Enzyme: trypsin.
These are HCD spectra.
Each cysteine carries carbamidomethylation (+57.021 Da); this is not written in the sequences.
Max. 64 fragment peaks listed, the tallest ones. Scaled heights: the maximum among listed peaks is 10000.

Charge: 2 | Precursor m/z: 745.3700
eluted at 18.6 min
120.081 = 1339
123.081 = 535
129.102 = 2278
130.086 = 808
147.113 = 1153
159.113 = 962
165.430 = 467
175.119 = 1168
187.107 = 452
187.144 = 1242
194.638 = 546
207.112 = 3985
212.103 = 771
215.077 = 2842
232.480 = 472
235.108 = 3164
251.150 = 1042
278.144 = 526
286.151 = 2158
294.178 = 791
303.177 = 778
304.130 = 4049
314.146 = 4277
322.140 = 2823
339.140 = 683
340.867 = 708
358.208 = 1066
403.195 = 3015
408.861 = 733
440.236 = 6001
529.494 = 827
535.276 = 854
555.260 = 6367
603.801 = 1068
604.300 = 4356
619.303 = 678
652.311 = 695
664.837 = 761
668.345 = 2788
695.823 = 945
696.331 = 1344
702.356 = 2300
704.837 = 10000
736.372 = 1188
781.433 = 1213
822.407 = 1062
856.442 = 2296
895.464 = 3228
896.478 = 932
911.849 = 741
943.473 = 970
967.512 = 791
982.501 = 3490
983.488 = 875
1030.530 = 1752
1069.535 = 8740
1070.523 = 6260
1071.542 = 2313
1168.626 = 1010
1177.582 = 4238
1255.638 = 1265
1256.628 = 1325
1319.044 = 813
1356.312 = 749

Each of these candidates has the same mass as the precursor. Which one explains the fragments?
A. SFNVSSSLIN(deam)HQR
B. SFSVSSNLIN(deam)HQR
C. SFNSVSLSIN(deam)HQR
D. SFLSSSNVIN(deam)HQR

It's B: SFSVSSNLIN(deam)HQR. b and y ions matched in the spectrum: 9 for A, 15 for B, 8 for C and 8 for D.

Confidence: 99%
What each peak is: y1 175.119, y2 303.177, y3 440.236, y4 555.260, y5 668.345, y6 781.433, y7 895.464, y8 982.501, y9 1069.535, y9++ 535.276, y10 1168.626, y11 1255.638, b2 235.108, b3 322.140, b8 822.407, y2-NH3 286.151, b3-H2O 304.130, b4-H2O 403.195, a2 207.112, parent-H2O++ 736.372, internal-SV-CO 159.113, internal-SV 187.107, F immonium 120.081